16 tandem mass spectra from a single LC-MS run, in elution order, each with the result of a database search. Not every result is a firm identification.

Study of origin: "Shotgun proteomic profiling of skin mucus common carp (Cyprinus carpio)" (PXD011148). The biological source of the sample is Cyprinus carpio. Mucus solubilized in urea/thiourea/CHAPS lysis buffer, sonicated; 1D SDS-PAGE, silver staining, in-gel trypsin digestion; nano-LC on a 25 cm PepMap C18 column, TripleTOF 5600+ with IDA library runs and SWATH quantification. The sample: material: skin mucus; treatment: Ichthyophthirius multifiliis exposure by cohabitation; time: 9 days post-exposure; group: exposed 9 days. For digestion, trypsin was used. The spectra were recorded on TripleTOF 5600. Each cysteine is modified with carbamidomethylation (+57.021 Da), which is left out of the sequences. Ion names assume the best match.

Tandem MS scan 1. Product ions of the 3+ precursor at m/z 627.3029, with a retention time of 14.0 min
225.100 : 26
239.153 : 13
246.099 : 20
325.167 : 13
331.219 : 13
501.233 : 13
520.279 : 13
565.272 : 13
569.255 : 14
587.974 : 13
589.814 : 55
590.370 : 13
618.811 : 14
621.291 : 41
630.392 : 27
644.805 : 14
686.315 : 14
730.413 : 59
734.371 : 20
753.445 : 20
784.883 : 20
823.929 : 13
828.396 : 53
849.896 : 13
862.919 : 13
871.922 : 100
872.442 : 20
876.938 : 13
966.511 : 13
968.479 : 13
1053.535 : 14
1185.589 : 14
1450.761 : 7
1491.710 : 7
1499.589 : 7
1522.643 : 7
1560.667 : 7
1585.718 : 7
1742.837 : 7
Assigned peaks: 225.100 [b2] | 331.219 [y2] | 589.814 [y10^2] | 621.291 [p-H2O^3] | 730.413 [y6-NH3] | 734.371 [y13^2] | 784.883 [y14^2] | 828.396 [y15^2] | 862.919 [y16-H2O^2] | 871.922 [y16^2] | 1742.837 [y16]
Sequence: HSSTSSDGCTITTITRR
Confidence in the match: high
Mass error: +0.8 ppm
Intensity explained: 53%
Stretches of unproven order: S5-D7, G8-T15

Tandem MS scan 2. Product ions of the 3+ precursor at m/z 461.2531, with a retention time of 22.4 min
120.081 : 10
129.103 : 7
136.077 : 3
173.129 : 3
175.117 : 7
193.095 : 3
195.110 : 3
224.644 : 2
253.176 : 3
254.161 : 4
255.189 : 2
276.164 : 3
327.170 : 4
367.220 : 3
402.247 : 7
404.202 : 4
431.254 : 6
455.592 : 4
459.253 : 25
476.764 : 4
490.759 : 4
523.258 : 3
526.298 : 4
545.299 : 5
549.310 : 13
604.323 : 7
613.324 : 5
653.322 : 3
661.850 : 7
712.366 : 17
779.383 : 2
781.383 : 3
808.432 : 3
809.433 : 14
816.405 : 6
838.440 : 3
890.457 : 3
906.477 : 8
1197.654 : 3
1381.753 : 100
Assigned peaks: 120.081 [Imm-F] | 136.077 [Imm-Y] | 175.117 [y1] | 402.247 [y3] | 459.253 [b3-NH3] | 490.759 [b7^2] | 549.310 [y4] | 604.323 [b9^2] | 613.324 [y9^2] | 712.366 [y5] | 809.433 [y6] | 816.405 [b6-NH3] | 906.477 [y7]
Sequence: RRYPPYFVQR
Confidence in the match: very high
Mass error: -2.9 ppm
Intensity explained: 39%
Stretches of unproven order: R2-Y3, V8-Q9

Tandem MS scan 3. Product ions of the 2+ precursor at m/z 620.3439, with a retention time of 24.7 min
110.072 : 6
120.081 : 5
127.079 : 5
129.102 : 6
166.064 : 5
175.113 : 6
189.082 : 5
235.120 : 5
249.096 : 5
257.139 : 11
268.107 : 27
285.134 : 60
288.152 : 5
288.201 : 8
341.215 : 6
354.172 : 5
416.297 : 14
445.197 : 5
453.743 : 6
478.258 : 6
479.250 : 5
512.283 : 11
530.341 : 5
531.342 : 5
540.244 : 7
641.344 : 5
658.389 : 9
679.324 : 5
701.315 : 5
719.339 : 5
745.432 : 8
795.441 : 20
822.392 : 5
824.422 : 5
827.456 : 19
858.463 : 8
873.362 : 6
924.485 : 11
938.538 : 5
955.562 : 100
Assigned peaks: 110.072 [Imm-H] | 120.081 [Imm-F] | 129.102 [y1-H2O] | 235.120 [internal HP] | 257.139 [a2] | 285.134 [b2] | 416.297 [y3] | 745.432 [y6] | 938.538 [y8-NH3] | 955.562 [y8]
Sequence: FHPIVDDLRK
Confidence in the match: high
Mass error: -3.2 ppm
Intensity explained: 49%
Stretches of unproven order: F1-H2, P3-I4, V5-D7, L8-K10

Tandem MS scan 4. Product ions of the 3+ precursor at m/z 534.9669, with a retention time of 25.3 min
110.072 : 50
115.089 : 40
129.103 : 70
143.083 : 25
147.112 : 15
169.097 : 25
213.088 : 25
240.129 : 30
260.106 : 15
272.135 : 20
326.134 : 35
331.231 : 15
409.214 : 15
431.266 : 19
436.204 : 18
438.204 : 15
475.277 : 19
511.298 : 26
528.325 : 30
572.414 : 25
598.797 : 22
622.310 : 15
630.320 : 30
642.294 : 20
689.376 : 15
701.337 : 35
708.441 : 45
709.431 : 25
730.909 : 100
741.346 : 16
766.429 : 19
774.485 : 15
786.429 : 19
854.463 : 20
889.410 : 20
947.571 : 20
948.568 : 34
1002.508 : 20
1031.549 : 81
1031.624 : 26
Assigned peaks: 115.089 [a2] | 129.103 [y1-H2O] | 143.083 [b2] | 147.112 [y1] | 260.106 [internal AGM] | 331.231 [y3] | 572.414 [y5] | 730.909 [y14^2] | 766.429 [y15^2] | 774.485 [y7]
Sequence: AAGMLKAEGSDIKLAK
Confidence in the match: high
Mass error: -1.4 ppm
Intensity explained: 30%
Stretches of unproven order: G3-G9, S10-D11, I12-K13, L14-A15

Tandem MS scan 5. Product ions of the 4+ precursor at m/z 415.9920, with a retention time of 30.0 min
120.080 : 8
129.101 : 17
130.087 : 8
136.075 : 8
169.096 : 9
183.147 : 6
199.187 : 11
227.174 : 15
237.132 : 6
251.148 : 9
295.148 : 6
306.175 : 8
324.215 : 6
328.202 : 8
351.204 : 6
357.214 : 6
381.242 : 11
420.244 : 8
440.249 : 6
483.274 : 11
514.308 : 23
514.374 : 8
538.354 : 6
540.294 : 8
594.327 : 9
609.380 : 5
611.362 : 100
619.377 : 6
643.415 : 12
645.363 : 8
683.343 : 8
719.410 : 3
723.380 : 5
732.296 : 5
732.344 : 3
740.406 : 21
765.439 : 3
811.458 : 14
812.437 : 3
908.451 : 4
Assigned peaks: 129.101 [y1-H2O] | 130.087 [y1-NH3] | 169.096 [internal PA] | 227.174 [b2] | 514.308 [y4] | 538.354 [b5] | 594.327 [y5-NH3] | 611.362 [y5] | 723.380 [y6-NH3] | 740.406 [y6] | 765.439 [y15-H2O^2]
Sequence: LITPLASGPAEPPRNK
Confidence in the match: high
Mass error: +4.9 ppm
Intensity explained: 51%
Stretches of unproven order: T3-L5, A6-A10, P13-K16

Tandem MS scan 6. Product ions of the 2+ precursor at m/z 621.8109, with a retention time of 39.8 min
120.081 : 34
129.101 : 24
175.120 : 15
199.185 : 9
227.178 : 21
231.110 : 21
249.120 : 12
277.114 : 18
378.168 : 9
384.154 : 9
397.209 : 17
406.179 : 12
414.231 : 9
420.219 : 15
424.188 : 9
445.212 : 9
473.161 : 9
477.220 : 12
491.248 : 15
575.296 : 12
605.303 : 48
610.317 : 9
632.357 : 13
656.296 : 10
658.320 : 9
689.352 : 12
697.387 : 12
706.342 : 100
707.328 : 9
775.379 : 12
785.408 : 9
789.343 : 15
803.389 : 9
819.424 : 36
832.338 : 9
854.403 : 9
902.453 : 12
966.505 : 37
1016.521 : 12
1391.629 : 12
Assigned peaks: 120.081 [Imm-F] | 175.120 [y1] | 249.120 [a2] | 277.114 [b2] | 406.179 [b3-H2O] | 420.219 [y4] | 424.188 [b3] | 491.248 [y5] | 605.303 [y6] | 706.342 [y7] | 819.424 [y8] | 966.505 [y9]
Sequence: EFFLTNASSAR
Confidence in the match: very high
Mass error: +2.6 ppm
Intensity explained: 51%
Stretches of unproven order: E1-F2, S8-A10

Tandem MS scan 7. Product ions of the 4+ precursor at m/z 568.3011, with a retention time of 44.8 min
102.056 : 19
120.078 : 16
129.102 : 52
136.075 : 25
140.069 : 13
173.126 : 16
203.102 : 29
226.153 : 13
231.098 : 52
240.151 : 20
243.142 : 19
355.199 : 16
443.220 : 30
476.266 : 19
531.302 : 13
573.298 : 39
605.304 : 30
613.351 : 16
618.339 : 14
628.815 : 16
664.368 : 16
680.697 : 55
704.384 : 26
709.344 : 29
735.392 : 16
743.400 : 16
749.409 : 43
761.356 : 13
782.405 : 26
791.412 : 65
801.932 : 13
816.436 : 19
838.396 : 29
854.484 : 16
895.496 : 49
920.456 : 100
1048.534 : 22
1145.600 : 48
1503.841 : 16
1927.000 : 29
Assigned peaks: 102.056 [Imm-E] | 203.102 [a2] | 226.153 [internal PK] | 231.098 [b2] | 355.199 [internal EPK] | 476.266 [y4] | 573.298 [y10^2] | 605.304 [y5] | 628.815 [y11-H2O^2] | 680.697 [y19^3] | 704.384 [y6] | 791.412 [y7] | 920.456 [y8] | 1048.534 [y9] | 1145.600 [y10] | 1927.000 [y18]
Sequence: TELGGEKAPLEPKESVEGMLR
Confidence in the match: high
Mass error: +5.7 ppm
Intensity explained: 52%
Stretches of unproven order: T1-E2, G4-E11, G18-R21

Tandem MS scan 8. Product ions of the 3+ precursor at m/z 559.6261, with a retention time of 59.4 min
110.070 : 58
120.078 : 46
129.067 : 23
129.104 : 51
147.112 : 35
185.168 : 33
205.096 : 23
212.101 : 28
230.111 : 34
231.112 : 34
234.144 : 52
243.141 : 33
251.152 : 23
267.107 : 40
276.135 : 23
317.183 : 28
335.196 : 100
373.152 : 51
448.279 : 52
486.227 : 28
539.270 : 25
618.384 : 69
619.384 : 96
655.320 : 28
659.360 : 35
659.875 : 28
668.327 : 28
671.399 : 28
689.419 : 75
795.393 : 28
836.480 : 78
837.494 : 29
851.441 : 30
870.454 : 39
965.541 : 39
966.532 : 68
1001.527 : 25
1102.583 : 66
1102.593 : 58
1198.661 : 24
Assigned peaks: 110.070 [Imm-H] | 120.078 [Imm-F] | 129.067 [b2] | 129.104 [y1-H2O] | 147.112 [y1] | 212.101 [b3-H2O] | 230.111 [b3] | 234.144 [y2] | 251.152 [internal IH] | 267.107 [internal HE] | 276.135 [internal FAG] | 317.183 [y3-H2O] | 335.196 [y3] | 448.279 [y4] | 618.384 [y6] | 671.399 [y7-H2O] | 689.419 [y7] | 836.480 [y8] | 965.541 [y9] | 1102.593 [y10] | 1198.661 [y11-NH3]
Sequence: AGTMTIHEFAGLITSK
Confidence in the match: very high
Mass error: -2.3 ppm
Intensity explained: 57%
Stretches of unproven order: A1-G2, M4-I6, G11-L12

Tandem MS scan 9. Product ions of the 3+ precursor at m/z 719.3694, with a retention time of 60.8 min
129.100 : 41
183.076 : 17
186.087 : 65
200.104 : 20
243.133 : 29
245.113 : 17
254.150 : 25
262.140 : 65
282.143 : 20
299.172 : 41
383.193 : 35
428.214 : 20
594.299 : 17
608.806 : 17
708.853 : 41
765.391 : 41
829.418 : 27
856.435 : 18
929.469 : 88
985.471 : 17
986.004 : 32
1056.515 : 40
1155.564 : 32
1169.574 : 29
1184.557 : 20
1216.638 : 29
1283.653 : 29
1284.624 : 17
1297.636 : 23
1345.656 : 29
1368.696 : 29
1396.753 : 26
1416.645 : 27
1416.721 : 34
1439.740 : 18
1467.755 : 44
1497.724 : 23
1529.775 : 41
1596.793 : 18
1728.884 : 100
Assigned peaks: 186.087 [b2] | 282.143 [b3-NH3] | 299.172 [b3] | 428.214 [b4] | 594.299 [y10^2] | 856.435 [y15-NH3^2] | 929.469 [y16^2] | 986.004 [y17^2] | 1056.515 [b10] | 1169.574 [y10-H2O] | 1283.653 [y11-NH3] | 1728.884 [y15]
Sequence: GQIEEALDLSLIQQEAENR
Confidence in the match: moderate

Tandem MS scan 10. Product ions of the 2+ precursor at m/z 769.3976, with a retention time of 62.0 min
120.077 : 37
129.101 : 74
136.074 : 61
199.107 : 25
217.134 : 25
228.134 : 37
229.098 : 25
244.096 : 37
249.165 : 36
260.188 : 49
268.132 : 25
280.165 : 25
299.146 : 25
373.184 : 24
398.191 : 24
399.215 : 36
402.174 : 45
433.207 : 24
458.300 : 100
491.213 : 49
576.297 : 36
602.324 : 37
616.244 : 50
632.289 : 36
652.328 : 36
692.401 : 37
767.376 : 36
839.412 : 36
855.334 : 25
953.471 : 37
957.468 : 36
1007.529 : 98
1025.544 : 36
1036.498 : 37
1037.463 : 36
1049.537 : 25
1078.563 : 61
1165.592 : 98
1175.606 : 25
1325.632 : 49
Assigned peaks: 120.077 [Imm-F] | 129.101 [y1-H2O] | 373.184 [b3] | 458.300 [y4] | 692.401 [y6] | 1007.529 [y9] | 1078.563 [y10] | 1165.592 [y11] | 1325.632 [y12]
Sequence: VLCSASLDSFPTLK
Confidence in the match: high
Mass error: -3.3 ppm
Intensity explained: 35%
Stretches of unproven order: V1-L2, S6-D8, S9-F10, P11-K14

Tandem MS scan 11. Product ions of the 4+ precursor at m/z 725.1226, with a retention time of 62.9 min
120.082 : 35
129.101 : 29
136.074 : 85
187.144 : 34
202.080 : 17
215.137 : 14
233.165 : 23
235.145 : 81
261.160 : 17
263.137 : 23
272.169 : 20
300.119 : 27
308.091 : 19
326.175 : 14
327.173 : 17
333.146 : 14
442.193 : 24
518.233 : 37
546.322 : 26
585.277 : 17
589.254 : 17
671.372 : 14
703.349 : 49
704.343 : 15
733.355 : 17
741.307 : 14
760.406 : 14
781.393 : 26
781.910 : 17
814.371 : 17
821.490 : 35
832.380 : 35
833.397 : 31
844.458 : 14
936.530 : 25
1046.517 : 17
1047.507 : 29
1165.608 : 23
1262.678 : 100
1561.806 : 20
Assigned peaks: 120.082 [Imm-F] | 129.101 [y1-H2O] | 136.074 [Imm-Y] | 202.080 [internal SN] | 233.165 [internal IF-CO] | 235.145 [a2] | 261.160 [internal IF] | 263.137 [b2] | 300.119 [internal PSD] | 442.193 [internal DPTQ] | 546.322 [y5] | 781.393 [y14^2] | 821.490 [y7] | 936.530 [y8] | 1165.608 [y10] | 1262.678 [y11] | 1561.806 [y14]
Sequence: YVSNIDKIFNAAPSDPTQDFKTQVAK
Confidence in the match: high
Mass error: +0.2 ppm
Intensity explained: 56%
Stretches of unproven order: Y1-V2, S3-A12, P13-D15, T17-Q18, F20-K21, T22-K26

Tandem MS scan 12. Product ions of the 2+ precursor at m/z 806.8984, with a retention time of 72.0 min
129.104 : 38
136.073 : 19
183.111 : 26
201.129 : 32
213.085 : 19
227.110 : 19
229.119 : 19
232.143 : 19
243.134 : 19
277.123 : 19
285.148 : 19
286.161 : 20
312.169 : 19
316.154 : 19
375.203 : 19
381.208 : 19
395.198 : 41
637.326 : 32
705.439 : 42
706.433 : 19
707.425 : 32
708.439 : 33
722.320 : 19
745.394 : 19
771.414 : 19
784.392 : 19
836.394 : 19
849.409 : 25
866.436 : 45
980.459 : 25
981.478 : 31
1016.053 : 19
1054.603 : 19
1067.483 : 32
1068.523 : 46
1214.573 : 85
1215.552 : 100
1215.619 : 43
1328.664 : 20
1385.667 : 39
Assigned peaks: 136.073 [Imm-Y] | 229.119 [b2] | 232.143 [y2] | 381.208 [b4-H2O] | 395.198 [y3] | 637.326 [y5] | 980.459 [y8] | 1067.483 [y9] | 1214.573 [y10]
Sequence: EVGLFSDEVELYGR
Confidence in the match: very high
Mass error: +2.6 ppm
Intensity explained: 25%
Stretches of unproven order: E1-V2, G3-L4, D7-V9, E10-L11, G13-R14

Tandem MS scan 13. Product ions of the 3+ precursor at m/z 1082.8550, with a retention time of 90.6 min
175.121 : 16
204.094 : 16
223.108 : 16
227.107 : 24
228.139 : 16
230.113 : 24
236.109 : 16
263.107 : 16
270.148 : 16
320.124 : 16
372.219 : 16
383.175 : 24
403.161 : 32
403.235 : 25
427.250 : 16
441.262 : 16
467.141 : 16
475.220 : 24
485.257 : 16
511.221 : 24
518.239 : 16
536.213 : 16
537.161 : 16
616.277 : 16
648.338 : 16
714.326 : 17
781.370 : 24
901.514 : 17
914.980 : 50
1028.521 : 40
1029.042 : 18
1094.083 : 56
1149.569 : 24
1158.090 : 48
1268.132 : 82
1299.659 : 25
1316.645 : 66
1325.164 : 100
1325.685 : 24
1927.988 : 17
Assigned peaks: 175.121 [y1] | 223.108 [a2] | 320.124 [b3-H2O] | 403.235 [y3] | 914.980 [y16^2] | 1094.083 [y19^2] | 1149.569 [y20-NH3^2] | 1158.090 [y20^2] | 1268.132 [y22^2] | 1316.645 [y23-NH3^2] | 1325.164 [y23^2] | 1927.988 [y17]
Sequence: YSSM[Oxidation]LNGYQMQVTGLEQQLGQLRSDLDR
Confidence in the match: high
Mass error: -0.4 ppm
Intensity explained: 48%
Stretches of unproven order: Y1-L5, G7-Y8, M10-Q11, T13-D25, L26-D27

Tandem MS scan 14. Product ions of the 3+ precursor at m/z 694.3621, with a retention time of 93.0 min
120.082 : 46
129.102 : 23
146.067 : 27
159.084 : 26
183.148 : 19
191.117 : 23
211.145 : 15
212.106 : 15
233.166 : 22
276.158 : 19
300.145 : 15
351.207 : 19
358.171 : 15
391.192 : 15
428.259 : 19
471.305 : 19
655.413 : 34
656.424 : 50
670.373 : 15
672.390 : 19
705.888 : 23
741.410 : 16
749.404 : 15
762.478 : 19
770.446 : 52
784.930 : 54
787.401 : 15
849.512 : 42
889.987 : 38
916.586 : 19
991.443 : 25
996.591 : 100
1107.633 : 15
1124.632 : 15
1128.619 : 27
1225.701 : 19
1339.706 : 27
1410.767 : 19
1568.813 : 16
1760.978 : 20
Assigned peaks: 120.082 [Imm-F] | 129.102 [y1-H2O] | 183.148 [internal PL-CO] | 211.145 [internal PL] | 358.171 [internal AANT] | 670.373 [y11^2] | 705.888 [y12^2] | 741.410 [y13^2] | 762.478 [y6] | 784.930 [y14^2] | 849.512 [y7] | 889.987 [y16^2] | 996.591 [y8] | 1107.633 [y9-NH3] | 1124.632 [y9] | 1225.701 [y10] | 1410.767 [y12] | 1568.813 [y14] | 1760.978 [y16-H2O]
Sequence: [Acetyl]-MEPLSAANTQFSLNLFKK
Confidence in the match: very high
Mass error: -0.9 ppm
Intensity explained: 51%
Stretches of unproven order: M1-E2, P3-L4, L13-K18

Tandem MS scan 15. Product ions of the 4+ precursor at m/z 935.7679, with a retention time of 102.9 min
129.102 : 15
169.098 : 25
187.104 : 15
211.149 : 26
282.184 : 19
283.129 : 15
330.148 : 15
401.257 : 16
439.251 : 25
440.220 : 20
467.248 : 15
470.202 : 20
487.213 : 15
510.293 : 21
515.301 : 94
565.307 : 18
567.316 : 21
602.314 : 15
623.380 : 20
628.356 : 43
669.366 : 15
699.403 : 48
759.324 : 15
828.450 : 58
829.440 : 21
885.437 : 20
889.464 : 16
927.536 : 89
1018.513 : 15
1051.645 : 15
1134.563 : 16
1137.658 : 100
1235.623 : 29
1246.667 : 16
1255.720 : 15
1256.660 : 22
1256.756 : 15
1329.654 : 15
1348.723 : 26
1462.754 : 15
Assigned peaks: 169.098 [b2-H2O] | 282.184 [b3-H2O] | 470.202 [internal WPEG] | 510.293 [internal PIVEA] | 515.301 [y5] | 623.380 [internal PIVEAL] | 628.356 [b11^2] | 699.403 [y7] | 828.450 [b8] | 927.536 [y9] | 1137.658 [y11] | 1255.720 [b11]
Sequence: VSLTEAQVKLWPEGADKEGVAPALLPIVEALPVGSR
Confidence in the match: low

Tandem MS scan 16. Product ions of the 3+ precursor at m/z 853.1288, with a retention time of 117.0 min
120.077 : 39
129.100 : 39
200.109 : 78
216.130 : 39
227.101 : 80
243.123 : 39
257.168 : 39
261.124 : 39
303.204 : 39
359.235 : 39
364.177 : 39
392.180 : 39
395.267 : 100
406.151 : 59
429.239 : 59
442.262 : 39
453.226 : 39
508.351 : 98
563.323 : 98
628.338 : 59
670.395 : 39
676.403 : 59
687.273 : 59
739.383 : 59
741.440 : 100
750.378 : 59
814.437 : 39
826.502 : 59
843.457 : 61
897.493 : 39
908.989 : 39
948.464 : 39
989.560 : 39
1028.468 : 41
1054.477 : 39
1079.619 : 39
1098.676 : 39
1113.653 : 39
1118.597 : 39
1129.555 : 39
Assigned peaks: 303.204 [y3] | 395.267 [internal PLAL] | 508.351 [internal PLALI] | 563.323 [y5] | 628.338 [b6] | 676.403 [y6] | 739.383 [y13^2] | 741.440 [b7] | 908.989 [y16^2]
Sequence: AQFPLALIPEMNSQVLELPYVGK
Confidence in the match: high
Mass error: -0.6 ppm
Intensity explained: 31%
Stretches of unproven order: A1-A6, I8-E10, M11-E17, P19-Y20, V21-K23